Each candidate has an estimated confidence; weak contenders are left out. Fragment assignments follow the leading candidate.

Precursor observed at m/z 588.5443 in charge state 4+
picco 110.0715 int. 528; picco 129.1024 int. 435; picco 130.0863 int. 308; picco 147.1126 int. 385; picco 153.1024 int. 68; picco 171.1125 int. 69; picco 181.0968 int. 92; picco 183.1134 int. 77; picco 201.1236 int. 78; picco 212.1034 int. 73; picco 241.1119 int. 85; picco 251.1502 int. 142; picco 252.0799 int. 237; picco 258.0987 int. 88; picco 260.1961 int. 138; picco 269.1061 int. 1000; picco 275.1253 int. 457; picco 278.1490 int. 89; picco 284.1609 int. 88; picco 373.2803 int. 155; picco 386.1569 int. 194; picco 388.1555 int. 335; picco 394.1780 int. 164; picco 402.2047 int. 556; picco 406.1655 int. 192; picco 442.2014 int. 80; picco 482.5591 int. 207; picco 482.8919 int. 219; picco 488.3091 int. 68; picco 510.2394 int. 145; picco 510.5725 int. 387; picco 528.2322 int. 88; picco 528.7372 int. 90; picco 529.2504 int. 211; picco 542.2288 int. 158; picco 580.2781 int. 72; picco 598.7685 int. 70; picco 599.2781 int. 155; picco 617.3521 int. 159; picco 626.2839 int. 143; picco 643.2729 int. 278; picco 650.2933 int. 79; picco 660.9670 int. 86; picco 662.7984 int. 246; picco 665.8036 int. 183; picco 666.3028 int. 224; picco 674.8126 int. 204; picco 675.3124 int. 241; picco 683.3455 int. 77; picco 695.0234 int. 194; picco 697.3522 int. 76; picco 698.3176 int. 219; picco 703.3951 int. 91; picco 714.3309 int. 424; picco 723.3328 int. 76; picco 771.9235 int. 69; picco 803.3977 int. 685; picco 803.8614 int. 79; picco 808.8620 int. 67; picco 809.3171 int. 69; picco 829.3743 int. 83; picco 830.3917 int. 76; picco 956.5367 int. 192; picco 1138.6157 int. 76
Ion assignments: 147.11 -> y1 +K | 260.20 -> y2 +L | 373.28 -> y3 +I | 488.31 -> y4 +D | 617.35 -> y5 +E | 956.54 -> y8 +PNK | 703.40 -> y12(2+) | 771.92 -> y13(2+) +H | 695.02 -> y17(3+) | 269.11 -> b2 +MH | 406.17 -> b3 +H | 809.32 -> b6 +HEH | 542.23 -> b8(2+) +HH | 598.77 -> b9(2+) +L | 662.80 -> b10(2+) +Q | 442.20 -> b10(3+) | 698.32 -> b11(2+) +A | 803.86 -> b13(2+) +PN | 129.10 -> y1-H2O | 130.09 -> y1-NH3 | 1138.62 -> y10-NH3 | 388.16 -> b3-H2O | 241.11 -> a2 | 697.35 -> PNKEDI internal | 110.07 -> H immonium
First choice: MHHHEHHHLQAPNKEDILK [99%]
Calculated monoisotopic mass: 2350.1502 Da; Cleavages seen: 14 of 18; Taxon: Homo sapiens; Residues whose order the peaks leave open: M1-H2, H4-H6, P12-N13

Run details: Taxonomy: Homo sapiens. The proteins underwent trypsin digestion. Fragmentation was carried out by HCD.